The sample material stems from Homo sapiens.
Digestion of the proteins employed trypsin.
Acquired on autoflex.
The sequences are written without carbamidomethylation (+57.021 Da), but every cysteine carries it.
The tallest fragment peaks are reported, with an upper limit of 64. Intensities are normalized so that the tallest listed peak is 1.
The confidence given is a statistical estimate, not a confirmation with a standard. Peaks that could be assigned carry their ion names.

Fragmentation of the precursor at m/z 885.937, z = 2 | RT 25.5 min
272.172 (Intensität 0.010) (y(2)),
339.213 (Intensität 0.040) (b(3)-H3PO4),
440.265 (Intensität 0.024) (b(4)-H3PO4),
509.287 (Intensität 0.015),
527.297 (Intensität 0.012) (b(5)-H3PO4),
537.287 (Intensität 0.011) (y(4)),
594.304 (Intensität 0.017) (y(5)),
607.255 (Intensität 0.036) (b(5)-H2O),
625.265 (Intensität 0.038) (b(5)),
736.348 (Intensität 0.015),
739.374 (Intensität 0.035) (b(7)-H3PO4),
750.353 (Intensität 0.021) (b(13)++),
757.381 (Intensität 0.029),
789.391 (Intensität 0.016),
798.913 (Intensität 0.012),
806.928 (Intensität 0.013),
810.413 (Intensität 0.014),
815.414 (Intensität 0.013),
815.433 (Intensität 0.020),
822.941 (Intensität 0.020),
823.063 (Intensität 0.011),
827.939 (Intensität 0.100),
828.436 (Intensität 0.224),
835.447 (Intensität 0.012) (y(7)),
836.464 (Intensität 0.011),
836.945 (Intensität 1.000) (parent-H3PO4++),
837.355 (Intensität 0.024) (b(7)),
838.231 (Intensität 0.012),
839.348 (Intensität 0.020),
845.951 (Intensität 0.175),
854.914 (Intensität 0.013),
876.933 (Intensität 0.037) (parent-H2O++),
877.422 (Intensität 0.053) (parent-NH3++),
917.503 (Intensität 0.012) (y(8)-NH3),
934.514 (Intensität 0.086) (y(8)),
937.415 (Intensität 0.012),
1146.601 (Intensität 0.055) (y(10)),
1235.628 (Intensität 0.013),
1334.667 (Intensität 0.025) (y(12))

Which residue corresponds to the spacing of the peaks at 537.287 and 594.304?
Gap 57.017: glycine (G), residue mass 57.021.

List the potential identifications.
* RLS[Phospho]TSPDVIQGHQPR	probable, 95%

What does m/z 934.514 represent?
The peak at m/z 934.514 is the ion y(8), which here means the last 8 residues (VIQGHQPR), charge 1+.

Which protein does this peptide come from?
Ubiquitin-conjugating enzyme E2 J1 (UBE2J1, Q9Y385), residues 264 to 278.

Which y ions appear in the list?
y2, y4, y5, y7, y8, y10 and y12.

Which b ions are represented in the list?
b5, b7 and b13.